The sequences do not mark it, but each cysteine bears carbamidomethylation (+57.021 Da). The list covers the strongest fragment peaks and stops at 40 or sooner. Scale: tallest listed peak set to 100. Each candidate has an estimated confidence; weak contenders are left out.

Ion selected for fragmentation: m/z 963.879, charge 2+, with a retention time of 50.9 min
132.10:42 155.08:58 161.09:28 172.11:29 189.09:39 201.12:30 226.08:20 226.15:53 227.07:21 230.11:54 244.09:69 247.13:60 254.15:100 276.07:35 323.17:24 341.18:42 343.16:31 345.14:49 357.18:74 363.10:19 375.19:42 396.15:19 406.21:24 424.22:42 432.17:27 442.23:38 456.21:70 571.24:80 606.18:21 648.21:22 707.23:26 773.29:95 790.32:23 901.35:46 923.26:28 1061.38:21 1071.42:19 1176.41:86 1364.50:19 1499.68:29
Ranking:
- STPGVSDDSDQCDSTQDI (strong)
PTMs: only the fixed ones | Formula: C73H115N21O38S | Bond coverage: 7 of 17 | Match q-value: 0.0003 | From protein: Dysbindin (Dtnbp1, Q91WZ8) | Position in protein: 335-352 | Precursor neutral mass: 1925.743 Da
Identified fragments: [(254.15, "PGV internal"), (571.24, "PGVSDD internal"), (357.18, "y3-H2O"), (456.21, "PGVSD internal"), (247.13, "y2"), (345.14, "TQD internal"), (375.19, "y3"), (341.18, "PGVS internal"), (424.22, "b5-H2O"), (132.10, "y1"), (189.09, "b2"), (442.23, "b5"), (343.16, "b4"), (161.09, "a2"), (432.17, "DSTQ internal"), (363.10, "CDS internal"), (1071.42, "b11-H2O"), (1364.50, "b13")]

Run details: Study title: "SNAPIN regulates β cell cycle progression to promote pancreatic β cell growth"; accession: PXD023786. Origin (species): Mus musculus. Recorded for this sample: strain: Min6; material: pancreatic beta cell line cells; treatment: anti-Flag pull-down; extract: Flag immunoprecipitation eluate. Proteins were digested with trypsin. Instrument: Orbitrap Fusion Lumos (fragmentation by HCD).